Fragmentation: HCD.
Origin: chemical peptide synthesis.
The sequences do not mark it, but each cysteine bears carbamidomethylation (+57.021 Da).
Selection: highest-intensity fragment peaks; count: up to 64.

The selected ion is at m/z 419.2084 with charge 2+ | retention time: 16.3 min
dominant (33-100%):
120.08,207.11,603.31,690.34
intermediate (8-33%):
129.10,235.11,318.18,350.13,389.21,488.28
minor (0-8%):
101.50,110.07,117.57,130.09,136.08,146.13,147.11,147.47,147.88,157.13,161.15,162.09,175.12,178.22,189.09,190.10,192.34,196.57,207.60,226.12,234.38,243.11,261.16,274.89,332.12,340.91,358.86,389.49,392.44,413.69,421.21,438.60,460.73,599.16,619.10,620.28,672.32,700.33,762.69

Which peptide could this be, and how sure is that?
#1 FSDVAGNK [99%]

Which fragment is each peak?
imm(F) = 120.08, y7 = 690.34, y6 = 603.31, a2 = 207.11, y4 = 389.21, b2 = 235.11, y5 = 488.28, y3 = 318.18, b3 = 350.13, y1-H2O = 129.10, y2 = 261.16, y1 = 147.11, b3-H2O = 332.12, int AGN = 243.11, y1-NH3 = 130.09

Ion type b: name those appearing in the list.
b2 and b3.